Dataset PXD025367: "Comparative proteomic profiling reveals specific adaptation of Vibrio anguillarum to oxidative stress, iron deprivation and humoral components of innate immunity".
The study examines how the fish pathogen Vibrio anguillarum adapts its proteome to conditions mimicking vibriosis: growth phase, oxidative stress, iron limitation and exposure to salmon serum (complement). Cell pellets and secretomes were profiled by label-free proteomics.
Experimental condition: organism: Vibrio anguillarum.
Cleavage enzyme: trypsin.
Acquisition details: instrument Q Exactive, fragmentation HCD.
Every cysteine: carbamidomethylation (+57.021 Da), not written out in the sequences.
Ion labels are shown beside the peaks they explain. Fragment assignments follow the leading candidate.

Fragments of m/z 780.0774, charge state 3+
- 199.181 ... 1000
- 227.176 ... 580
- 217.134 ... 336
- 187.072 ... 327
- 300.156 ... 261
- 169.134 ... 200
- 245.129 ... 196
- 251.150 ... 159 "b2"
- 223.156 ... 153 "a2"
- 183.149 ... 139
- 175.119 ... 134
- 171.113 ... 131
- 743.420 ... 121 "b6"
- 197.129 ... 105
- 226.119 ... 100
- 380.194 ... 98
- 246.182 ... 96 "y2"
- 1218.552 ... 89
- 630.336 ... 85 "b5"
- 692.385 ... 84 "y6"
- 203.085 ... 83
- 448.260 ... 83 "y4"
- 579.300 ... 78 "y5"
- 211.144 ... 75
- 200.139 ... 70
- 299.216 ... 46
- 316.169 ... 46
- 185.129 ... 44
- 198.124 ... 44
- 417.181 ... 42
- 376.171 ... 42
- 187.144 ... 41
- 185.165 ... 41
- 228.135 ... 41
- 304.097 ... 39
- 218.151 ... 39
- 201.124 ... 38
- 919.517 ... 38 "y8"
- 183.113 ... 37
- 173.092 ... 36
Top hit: HILHELPFMATENIIMAMVK
Certainty: high
Also possible: none found
Mods: none
Calculated monoisotopic mass: 2337.2047 Da
Share of listed intensity explained: 17%
Bond coverage: 8 of 19
Observed mass: 2337.210 Da
Residues the ladder does not order: H1-I2, L3-E5, P7-E12, N13-I14, A17-M18, V19-K20